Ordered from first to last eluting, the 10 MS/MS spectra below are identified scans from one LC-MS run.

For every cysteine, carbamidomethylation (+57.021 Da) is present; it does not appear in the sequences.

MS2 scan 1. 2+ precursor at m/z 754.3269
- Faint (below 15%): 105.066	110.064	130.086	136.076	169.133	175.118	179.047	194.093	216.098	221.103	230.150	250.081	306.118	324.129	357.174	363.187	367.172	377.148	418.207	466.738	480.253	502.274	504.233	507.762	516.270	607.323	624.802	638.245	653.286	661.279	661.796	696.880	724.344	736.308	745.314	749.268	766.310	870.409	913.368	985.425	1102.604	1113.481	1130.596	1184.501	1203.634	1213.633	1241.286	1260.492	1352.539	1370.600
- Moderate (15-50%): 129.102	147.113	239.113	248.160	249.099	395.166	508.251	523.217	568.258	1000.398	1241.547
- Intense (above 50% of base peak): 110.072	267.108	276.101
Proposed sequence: HEGAISFQDCDTK
Confidence: 0.99
Explained peaks: H immonium (110.072), y1-H2O (129.102), y1-NH3 (130.086), y1 (147.113), y2-H2O (230.150), a2 (239.113), y2 (248.160), b2-H2O (249.099), b2 (267.108), b3-H2O (306.118), b3 (324.129), y3 (363.187), a4 (367.172), b4 (395.166), a5 (480.253), b5 (508.251), y4 (523.217), y5 (638.245), b7-H2O (724.344), precursor-H2O^2 (745.314), y6-NH3 (749.268), y6 (766.310), b8 (870.409), y7 (913.368), b9 (985.425), y8 (1000.398), y9 (1113.481), y11 (1241.547), b11 (1260.492), y12 (1370.600)

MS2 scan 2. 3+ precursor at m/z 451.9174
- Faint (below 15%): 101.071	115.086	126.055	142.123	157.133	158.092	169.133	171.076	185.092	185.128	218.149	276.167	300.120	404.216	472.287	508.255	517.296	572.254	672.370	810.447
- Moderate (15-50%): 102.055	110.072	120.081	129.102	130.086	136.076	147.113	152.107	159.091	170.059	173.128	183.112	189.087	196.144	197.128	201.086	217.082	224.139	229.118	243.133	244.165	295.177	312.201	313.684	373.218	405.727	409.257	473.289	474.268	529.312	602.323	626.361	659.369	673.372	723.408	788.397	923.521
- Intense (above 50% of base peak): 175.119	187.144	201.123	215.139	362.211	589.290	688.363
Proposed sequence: SETILSPPPEKR
Confidence: 0.99
Explained peaks: E immonium (102.055), y1-NH3 (158.092), y1 (175.119), a2 (189.087), b2 (217.082), b3-H2O (300.120), y5^2 (313.684), y6^2 (362.211), y7^2 (405.727), y4 (529.312), y5 (626.361), y6 (723.408), y7 (810.447)

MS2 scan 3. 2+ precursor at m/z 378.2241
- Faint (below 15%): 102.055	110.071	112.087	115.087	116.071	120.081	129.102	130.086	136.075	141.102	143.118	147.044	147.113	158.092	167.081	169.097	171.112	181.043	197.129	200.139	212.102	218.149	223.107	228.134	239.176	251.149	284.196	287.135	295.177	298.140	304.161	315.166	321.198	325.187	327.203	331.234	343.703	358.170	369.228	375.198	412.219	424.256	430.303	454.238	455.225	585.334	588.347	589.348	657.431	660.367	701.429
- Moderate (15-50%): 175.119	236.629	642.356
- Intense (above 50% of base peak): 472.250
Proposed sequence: IGIPAER
Confidence: 0.99
Explained peaks: E immonium (102.055), R-NH3 immonium (112.087), internal-PA-CO (141.102), a2 (143.118), y1-NH3 (158.092), internal-PA (169.097), b2 (171.112), y1 (175.119), y4^2 (236.629), b3 (284.196), y2-NH3 (287.135), internal-PAE (298.140), y2 (304.161), y3-NH3 (358.170), y3 (375.198), y4-H2O (454.238), y4-NH3 (455.225), y4 (472.250), y5 (585.334), y6 (642.356)

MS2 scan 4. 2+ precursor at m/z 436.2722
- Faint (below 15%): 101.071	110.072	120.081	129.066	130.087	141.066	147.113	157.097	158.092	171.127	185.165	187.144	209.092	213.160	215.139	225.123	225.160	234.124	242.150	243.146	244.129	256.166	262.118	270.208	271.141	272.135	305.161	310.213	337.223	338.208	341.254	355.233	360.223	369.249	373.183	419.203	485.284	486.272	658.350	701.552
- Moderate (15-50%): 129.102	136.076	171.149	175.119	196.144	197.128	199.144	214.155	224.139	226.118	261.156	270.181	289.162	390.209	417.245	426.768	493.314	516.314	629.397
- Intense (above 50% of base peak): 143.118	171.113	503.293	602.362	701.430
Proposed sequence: AVVVLTGGR
Confidence: 0.99
Explained peaks: a2 (143.118), y1-NH3 (158.092), b2 (171.113), internal-VV-CO (171.149), y1 (175.119), internal-VL-CO (185.165), internal-LT-CO (187.144), internal-LT-H2O (197.128), internal-VV (199.144), internal-VL (213.160), internal-LT (215.139), y5-H2O^2 (243.146), b3 (270.181), y3-NH3 (272.135), y3 (289.162), a4 (341.254), b4 (369.249), y4-NH3 (373.183), y4 (390.209), y5-H2O (485.284), y5 (503.293), y6 (602.362), y7 (701.430)

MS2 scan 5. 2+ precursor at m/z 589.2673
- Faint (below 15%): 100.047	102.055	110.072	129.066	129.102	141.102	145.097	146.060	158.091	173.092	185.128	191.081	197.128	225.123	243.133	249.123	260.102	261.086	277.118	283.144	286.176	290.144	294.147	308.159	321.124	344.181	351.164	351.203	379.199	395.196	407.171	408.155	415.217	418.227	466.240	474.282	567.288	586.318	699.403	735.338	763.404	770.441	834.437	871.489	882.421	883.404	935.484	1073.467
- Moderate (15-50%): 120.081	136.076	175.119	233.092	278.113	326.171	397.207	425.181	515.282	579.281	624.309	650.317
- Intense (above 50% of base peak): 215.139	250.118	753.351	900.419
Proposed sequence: NYFEGTGYAR
Confidence: 0.99
Explained peaks: E immonium (102.055), F immonium (120.081), Y immonium (136.076), y1-NH3 (158.091), y1 (175.119), internal-FE-CO (249.123), a2 (250.118), b2-H2O (260.102), b2-NH3 (261.086), internal-FE (277.118), b2 (278.113), b3-H2O (407.171), b3-NH3 (408.155), b3 (425.181), y4 (466.240), y5 (567.288), y6 (624.309), y7-H2O (735.338), y7 (753.351), y8 (900.419)

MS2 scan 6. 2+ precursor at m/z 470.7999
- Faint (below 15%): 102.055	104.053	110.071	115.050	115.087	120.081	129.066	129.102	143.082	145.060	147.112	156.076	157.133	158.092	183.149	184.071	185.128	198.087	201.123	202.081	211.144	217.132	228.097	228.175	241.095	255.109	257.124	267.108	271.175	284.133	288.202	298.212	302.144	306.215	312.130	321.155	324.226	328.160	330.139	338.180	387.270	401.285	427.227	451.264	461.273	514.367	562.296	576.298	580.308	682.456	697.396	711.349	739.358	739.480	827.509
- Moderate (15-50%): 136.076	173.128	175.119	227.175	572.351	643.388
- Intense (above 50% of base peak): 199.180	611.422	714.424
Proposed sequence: LLAAGQVIR
Confidence: 0.99
Explained peaks: internal-AA-CO (115.087), internal-AG (129.066), internal-AA (143.082), internal-LA-CO (157.133), y1-NH3 (158.092), y1 (175.119), internal-LA (185.128), a2 (199.180), b2 (227.175), b2 13C (228.175), internal-AGQ (257.124), y2-NH3 (271.175), y2 (288.202), b3 (298.212), internal-AAGQ (328.160), y3 (387.270), y5 (572.351), y6 (643.388), y7-NH3 (697.396), y7 (714.424), y8 (827.509)

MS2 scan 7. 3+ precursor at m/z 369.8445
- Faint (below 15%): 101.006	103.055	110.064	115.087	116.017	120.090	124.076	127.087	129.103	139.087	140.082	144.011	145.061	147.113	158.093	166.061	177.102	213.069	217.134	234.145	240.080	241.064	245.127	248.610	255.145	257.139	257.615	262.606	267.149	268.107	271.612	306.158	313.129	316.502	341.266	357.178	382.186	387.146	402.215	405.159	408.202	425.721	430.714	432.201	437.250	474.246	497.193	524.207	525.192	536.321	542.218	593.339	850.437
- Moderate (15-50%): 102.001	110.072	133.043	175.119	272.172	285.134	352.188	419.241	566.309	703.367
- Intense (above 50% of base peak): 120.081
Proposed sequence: CPFHFFPR
Confidence: 0.99
Explained peaks: H immonium (110.072), F immonium (120.081), a1 (133.043), y1-NH3 (158.093), y1 (175.119), internal-PF-CO (217.134), b2-H2O (240.080), internal-PF (245.127), y2-NH3 (255.145), internal-FH-CO (257.139), b4-H2O^2 (262.606), b4^2 (271.612), y2 (272.172), internal-FH (285.134), y7^3 (316.502), y5^2 (352.188), internal-PFH (382.186), b3-H2O (387.146), y3-NH3 (402.215), b3 (405.159), y3 (419.241), y6^2 (425.721), internal-FHF (432.201), y7^2 (474.246), b4-H2O (524.207), b4 (542.218), y4 (566.309), y5 (703.367), y6 (850.437)

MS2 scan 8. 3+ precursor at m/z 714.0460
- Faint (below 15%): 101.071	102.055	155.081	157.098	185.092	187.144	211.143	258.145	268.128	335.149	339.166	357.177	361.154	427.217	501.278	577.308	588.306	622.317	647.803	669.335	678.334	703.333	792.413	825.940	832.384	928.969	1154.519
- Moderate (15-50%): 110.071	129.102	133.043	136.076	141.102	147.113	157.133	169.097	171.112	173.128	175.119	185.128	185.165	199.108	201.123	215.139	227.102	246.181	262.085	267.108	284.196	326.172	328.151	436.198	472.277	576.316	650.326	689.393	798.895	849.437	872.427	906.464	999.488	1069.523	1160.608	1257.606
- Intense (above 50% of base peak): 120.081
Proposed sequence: AIVLFSPDHPGLTSTSQIEK
Confidence: 0.90
Explained peaks: Q immonium (101.071), E immonium (102.055), H immonium (110.071), F immonium (120.081), y1-H2O (129.102), y1 (147.113), a2 (157.133), b2 (185.128), y2-H2O (258.145), b3 (284.196), y7 (792.413), y15^2 (798.895), y16^2 (872.427), y17^2 (928.969), y11 (1160.608)

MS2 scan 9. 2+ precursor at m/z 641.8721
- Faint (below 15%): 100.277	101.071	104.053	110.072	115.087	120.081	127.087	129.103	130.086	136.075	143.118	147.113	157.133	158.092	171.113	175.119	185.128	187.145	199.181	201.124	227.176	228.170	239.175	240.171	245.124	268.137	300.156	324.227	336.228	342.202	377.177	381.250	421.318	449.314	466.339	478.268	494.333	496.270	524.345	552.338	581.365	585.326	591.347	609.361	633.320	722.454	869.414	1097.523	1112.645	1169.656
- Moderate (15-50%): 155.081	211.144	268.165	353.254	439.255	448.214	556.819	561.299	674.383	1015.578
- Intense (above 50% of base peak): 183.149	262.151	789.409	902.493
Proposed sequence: LGPLLDILADSR
Confidence: 0.99
Explained peaks: internal-GP-CO (127.087), a2 (143.118), internal-GP (155.081), internal-LA-CO (157.133), y1-NH3 (158.092), b2 (171.113), y1 (175.119), internal-PL-CO (183.149), internal-LA (185.128), internal-LL-CO (199.181), internal-PL (211.144), internal-LL (227.176), a3 (240.171), y2-NH3 (245.124), y2 (262.151), b3 (268.165), internal-LAD (300.156), internal-PLL (324.227), internal-LLD (342.202), a4 (353.254), y3 (377.177), b4 (381.250), internal-PLLD (439.255), y4 (448.214), a5 (466.339), b5 (494.333), internal-PLLDI (552.338), y10^2 (556.819), y5 (561.299), a6 (581.365), y11^2 (585.326), b6-H2O (591.347), b6 (609.361), y6 (674.383), y7 (789.409), y8 (902.493), y9 (1015.578), y11 (1169.656)

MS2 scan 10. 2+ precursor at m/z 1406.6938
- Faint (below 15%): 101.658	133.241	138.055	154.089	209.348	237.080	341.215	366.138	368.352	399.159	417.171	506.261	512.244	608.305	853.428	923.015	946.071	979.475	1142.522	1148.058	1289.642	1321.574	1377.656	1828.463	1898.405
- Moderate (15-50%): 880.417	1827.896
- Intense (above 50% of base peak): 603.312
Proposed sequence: NSNTLLNLDPENVVFYVGGYPPDFK
Confidence: 0.90
Explained peaks: internal-LLN (341.215), b4-H2O (399.159), b4 (417.171), y4 (506.261), b5-H2O (512.244), y5 (603.312), b8-NH3 (853.428), y8 (880.417), y9 (979.475), y16 (1827.896)

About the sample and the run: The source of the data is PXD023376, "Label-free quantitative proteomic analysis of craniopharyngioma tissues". Organism of origin: Homo sapiens. Label-free proteomic comparison of the two craniopharyngioma subtypes, adamantinomatous (ACP) and papillary (PCP), using frozen tumor tissue. Six ACP and six PCP tumors were each analysed by single-run LC-MS/MS to find subtype-associated protein changes. Frozen tumor tissue digested with trypsin; label-free nanoLC-MS/MS on Ultimate 3000 RSLC with EASY-Spray C18 50 cm column coupled to Q Exactive Plus, data-dependent top-15 HCD acquisition. Recorded for this sample: material: tumor tissue; clinical group: adamantinomatous craniopharyngioma. The proteins had been digested by trypsin. MS instrument: Q Exactive Plus | fragmentation: HCD.